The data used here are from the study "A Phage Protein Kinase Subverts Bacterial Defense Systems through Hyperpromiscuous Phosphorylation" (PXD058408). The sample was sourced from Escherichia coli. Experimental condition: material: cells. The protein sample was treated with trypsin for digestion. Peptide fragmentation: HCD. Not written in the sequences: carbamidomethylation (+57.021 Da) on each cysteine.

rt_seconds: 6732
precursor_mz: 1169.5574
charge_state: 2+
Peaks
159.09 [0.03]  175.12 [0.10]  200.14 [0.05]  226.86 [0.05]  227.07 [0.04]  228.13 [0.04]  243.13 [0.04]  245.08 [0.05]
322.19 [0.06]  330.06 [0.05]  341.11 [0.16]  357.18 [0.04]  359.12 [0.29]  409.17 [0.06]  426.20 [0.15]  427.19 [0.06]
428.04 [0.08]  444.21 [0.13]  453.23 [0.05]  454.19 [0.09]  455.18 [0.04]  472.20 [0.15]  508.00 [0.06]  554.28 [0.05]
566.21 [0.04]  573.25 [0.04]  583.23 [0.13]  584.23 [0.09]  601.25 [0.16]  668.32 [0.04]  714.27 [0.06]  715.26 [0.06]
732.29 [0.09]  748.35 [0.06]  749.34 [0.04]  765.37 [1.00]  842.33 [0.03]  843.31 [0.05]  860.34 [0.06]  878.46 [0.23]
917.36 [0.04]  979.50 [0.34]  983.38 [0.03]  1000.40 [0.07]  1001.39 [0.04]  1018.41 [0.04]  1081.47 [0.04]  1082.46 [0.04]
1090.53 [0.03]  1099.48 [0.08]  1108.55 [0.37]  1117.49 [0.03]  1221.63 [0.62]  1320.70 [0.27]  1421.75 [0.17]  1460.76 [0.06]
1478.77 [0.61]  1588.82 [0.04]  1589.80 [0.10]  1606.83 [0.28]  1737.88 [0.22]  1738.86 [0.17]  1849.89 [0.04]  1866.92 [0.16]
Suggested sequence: EDNIEMQGTVLETLPNTMFR - firm, 99%
Molecular formula: C99H160N26O35S2; Intensity explained: 87%; Bonds covered: 18 of 19; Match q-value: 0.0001; Protein match: Translation initiation factor IF-1 (infA, P69224)
Matched peaks: y1 +R at 175.12 | y2 +F at 322.19 | y3 +M at 453.23 | y4 +T at 554.28 | y5 +N at 668.32 | y6 +P at 765.37 | y7 +L at 878.46 | y8 +T at 979.50 | y9 +E at 1108.55 | y10 +L at 1221.63 | y11 +V at 1320.70 | y12 +T at 1421.75 | y13 +G at 1478.77 | y14 +Q at 1606.83 | y15 +M at 1737.88 | y16 +E at 1866.92 | b2 +ED at 245.08 | b3 +N at 359.12 | b4 +I at 472.20 | b5 +E at 601.25 | b6 +M at 732.29 | b7 +Q at 860.34 | b9 +GT at 1018.41 | b10 +V at 1117.49 | y6-17 at 748.35 | y9-18 at 1090.53 | y13-18 at 1460.76 | y14-18 at 1588.82 | y14-17 at 1589.80 | y16-17 at 1849.89 | b2-18 at 227.07 | b3-18 at 341.11 | b4-18 at 454.19 | b4-17 at 455.18 | b5-18 at 583.23 | b5-17 at 584.23 | b6-18 at 714.27 | b6-17 at 715.26 | b9-18 at 1000.40 | b9-17 at 1001.39 | b10-18 at 1099.48 | a4 at 444.21 | a5 at 573.25 | internal-NI-28 at 200.14 | internal-NI at 228.13 | internal-IE at 243.13 | internal-NIE at 357.18